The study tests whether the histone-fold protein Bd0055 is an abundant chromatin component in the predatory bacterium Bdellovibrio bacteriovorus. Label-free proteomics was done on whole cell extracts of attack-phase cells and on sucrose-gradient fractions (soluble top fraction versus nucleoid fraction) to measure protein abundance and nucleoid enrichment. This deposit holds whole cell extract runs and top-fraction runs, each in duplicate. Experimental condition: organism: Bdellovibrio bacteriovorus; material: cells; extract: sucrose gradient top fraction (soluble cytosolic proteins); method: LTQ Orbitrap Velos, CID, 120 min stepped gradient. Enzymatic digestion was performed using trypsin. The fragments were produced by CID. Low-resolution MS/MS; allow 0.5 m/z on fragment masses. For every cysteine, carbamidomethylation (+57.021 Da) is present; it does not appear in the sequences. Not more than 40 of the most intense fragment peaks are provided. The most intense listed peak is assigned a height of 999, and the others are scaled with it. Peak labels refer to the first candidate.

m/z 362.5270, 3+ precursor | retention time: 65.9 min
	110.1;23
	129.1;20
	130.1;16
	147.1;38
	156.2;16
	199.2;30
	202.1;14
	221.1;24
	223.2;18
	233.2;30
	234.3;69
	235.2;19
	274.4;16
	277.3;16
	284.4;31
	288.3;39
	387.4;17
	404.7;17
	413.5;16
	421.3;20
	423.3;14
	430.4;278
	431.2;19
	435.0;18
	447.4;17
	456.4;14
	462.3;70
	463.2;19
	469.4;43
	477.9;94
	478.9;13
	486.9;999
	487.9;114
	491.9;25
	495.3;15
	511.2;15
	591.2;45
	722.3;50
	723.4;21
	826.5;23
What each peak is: 110.1 (Imm-H) | 129.1 (y1-H2O) | 147.1 (y1) | 199.2 (a2) | 421.3 (y7-H2O++) | 430.4 (y7++) | 462.3 (y4) | 463.2 (y4 13C) | 477.9 (y8-H2O++) | 486.9 (y8++) | 591.2 (y5) | 722.3 (y6) | 723.4 (y6 13C) | 826.5 (b7)
Suggested sequence: LLHMEDSLK (99%)
Mods: none
Formula: C47H80N12O15S
Monoisotopic mass: 1084.5587 Da
Precursor error: +0.5 ppm
Intensity explained: 72%
Cleavages seen: 7 of 8
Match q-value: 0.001
Source protein: Chaperone protein ClpB (clpB, Q6MIV0)
Organism: Bdellovibrio bacteriovorus
Observed mass: 1084.559 Da